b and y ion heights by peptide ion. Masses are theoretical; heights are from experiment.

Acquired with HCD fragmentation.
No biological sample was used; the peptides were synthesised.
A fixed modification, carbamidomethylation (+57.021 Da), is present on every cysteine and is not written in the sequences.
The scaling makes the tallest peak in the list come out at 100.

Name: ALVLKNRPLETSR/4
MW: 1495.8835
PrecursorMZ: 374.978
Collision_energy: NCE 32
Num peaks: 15
175.119 45 y(1)
185.128 12 b(2)
262.151 8 y(2)
363.199 19 y(3)
397.281 3 b(4)
405.239 8 y(10)^3
429.743 5 y(7)^2
438.261 5 y(11)^3
486.765 38 y(8)^2
492.241 6 y(4)
550.812 100 y(9)^2
605.325 5 y(5)
607.354 99 y(10)^2
656.888 11 y(11)^2
702.378 18 y(6)

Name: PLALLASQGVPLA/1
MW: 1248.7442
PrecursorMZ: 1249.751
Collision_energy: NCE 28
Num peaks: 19
203.139 1 y(2)
211.144 6 b(2)
282.181 18 b(3)
300.192 25 y(3)
395.265 38 b(4)
399.260 1 y(4)
456.282 2 y(5)
508.349 44 b(5)
579.386 57 b(6)
584.340 5 y(6)
666.419 21 b(7)
671.372 4 y(7)
742.409 1 y(8)
794.477 26 b(8)
851.499 76 b(9)
855.493 1 y(9)
950.567 100 b(10)
1047.620 3 b(11)
1160.704 6 b(12)

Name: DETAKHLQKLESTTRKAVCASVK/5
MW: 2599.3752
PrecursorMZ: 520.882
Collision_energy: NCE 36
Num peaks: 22
147.113 100 y(1)
245.077 34 b(2)
246.181 12 y(2)
282.644 2 y(5)^2
333.213 5 y(3)
346.124 3 b(3)
404.250 13 y(4)
436.575 3 y(12)^3
517.284 15 y(14)^3
526.280 4 b(9)^2
559.982 7 y(15)^3
560.319 17 y(10)^2
564.281 9 y(5)
602.668 3 y(16)^3
640.363 11 y(17)^3
654.359 17 y(12)^2
663.349 6 y(6)
686.049 13 y(18)^3
718.880 16 y(13)^2
728.748 10 y(19)^3
775.422 19 y(14)^2
839.469 7 y(15)^2

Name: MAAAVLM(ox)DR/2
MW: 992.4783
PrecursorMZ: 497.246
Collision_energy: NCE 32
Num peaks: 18
175.119 20 y(1)
203.085 100 b(2)
274.122 81 b(3)
275.636 2 y(4)^2
290.146 7 y(2)
325.171 9 y(5)^2
345.159 23 b(4)
360.689 4 y(6)^2
396.208 2 y(7)^2
431.726 1 y(8)^2
437.181 22 y(3)
444.228 3 b(5)
550.265 80 y(4)
557.312 1 b(6)
649.334 65 y(5)
720.371 60 y(6)
791.408 85 y(7)
862.445 39 y(8)

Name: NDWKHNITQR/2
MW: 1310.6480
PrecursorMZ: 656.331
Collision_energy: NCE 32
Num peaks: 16
175.119 17 y(1)
230.077 18 b(2)
303.178 4 y(2)
384.709 15 y(6)^2
404.225 13 y(3)
416.156 18 b(3)
448.757 11 y(7)^2
517.309 9 y(4)
541.796 40 y(8)^2
544.251 2 b(4)
599.310 11 y(9)^2
631.352 40 y(5)
768.411 100 y(6)
896.506 28 y(7)
908.437 5 b(7)
1082.585 5 y(8)

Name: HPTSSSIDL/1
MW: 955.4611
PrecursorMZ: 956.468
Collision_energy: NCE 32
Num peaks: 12
235.119 100 b(2)
247.129 2 y(2)
336.167 3 b(3)
360.213 1 y(3)
423.199 2 b(4)
447.245 1 y(4)
510.231 1 b(5)
597.263 2 b(6)
710.347 2 b(7)
722.357 2 y(7)
819.409 8 y(8)
825.374 8 b(8)

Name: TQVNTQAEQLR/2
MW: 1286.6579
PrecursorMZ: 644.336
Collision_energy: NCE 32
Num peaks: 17
175.119 7 y(1)
230.114 100 b(2)
288.203 5 y(2)
329.182 13 b(3)
416.262 10 y(3)
423.227 1 y(7)^2
443.225 2 b(4)
529.783 1 y(9)^2
544.273 2 b(5)
545.304 12 y(4)
593.812 1 y(10)^2
616.341 27 y(5)
744.400 20 y(6)
845.448 31 y(7)
959.490 76 y(8)
1058.559 85 y(9)
1186.617 1 y(10)